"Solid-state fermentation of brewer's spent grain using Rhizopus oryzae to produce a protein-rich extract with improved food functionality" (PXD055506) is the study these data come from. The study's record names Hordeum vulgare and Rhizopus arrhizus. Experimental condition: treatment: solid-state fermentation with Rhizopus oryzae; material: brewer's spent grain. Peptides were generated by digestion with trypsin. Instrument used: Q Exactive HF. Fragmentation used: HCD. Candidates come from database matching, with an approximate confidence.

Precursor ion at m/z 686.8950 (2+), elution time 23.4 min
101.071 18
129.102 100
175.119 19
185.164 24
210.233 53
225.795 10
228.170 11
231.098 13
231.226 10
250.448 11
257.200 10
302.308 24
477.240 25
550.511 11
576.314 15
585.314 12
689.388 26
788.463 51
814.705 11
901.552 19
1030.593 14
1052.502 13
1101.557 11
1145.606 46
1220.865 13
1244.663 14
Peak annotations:
y1 +R	175.119
y5	477.240
y6 +V	576.314
y7 +L	689.388
y8 +V	788.463
y9 +I	901.552
y10 +E	1030.593
y11 +D	1145.606
y12 +V	1244.663
b2 +KV	228.170
b5 +DEI	585.314
First choice: KVDEIVLVGGSTR (very high, 99%)
Modified residues: none; Formula: C59H105N17O20; Backbone bonds with an ion: 9 of 12; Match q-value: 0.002; Observed mass: 1371.775 Da